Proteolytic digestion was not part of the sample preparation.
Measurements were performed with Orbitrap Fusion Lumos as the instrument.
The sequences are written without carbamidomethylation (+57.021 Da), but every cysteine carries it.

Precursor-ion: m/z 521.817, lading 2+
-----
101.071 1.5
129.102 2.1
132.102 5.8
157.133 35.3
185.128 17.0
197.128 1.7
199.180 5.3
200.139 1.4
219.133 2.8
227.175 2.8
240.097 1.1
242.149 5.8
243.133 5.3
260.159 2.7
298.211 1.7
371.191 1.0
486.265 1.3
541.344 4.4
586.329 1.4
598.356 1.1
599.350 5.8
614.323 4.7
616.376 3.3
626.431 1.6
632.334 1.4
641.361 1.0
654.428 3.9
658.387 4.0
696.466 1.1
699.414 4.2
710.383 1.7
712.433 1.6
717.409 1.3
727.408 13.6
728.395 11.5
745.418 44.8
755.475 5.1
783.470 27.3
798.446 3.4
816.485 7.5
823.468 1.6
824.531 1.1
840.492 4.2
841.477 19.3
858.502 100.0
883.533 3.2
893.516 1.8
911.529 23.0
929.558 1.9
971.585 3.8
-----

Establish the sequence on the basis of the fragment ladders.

The precursor appears at m/z 521.817 with charge 2+; its neutral mass is 1041.619 Da.

Beginning at water plus a proton (19.018), read the y ions from the C-terminus:
y1 132.102: +113.084 = L/I
y2 260.159: +128.057 = Q
y ion 658.387: +398.228 = a gap, left open
y ion 745.418: +87.031 = S
y ion 858.502: +113.084 = L/I
y ion 971.585: +113.083 = L/I
From the final y ion to the full peptide (MH+): 71.04 = A

b ladder, starting at 1.007 for a proton, read from the N-terminus:
b2 185.128: +184.121 = a gap that may be A + L/I (this step gives no order)
b3 298.211: +113.083 = L/I
b5 541.344: +243.133 = a gap that may be D + K, or R + S (this step gives no order)
b6 654.428: +113.084 = L/I
b7 783.470: +129.042 = E
b8 911.529: +128.059 = Q
From the last b ion to the whole peptide (MH+, less water): 113.09 = L/I

The complement of y 658.387 lies 156.10 from b 541.344: R

matched_peptide = ALLSRLEQI; calculated_mass = 1041.618 Da. The ladders do not distinguish L from I.

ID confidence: almost certain, 99%
Assigned peaks:
- 101.071: Imm-Q
- 132.102: y1
- 157.133: a2
- 185.128: b2
- 199.180: internal LL-28
- 227.175: internal LL
- 242.149: y2-18
- 243.133: y2-17
- 260.159: y2
- 298.211: b3
- 371.191: y3-18
- 486.265: internal SRLE
- 541.344: b5
- 626.431: a6
- 641.361: y5-17
- 654.428: b6
- 658.387: y5
- 727.408: y6-18
- 728.395: y6-17
- 745.418: y6
- 755.475: a7
- 783.470: b7
- 840.492: y7-18
- 841.477: y7-17
- 858.502: y7
- 883.533: a8
- 893.516: b8-18
- 911.529: b8
- 971.585: y8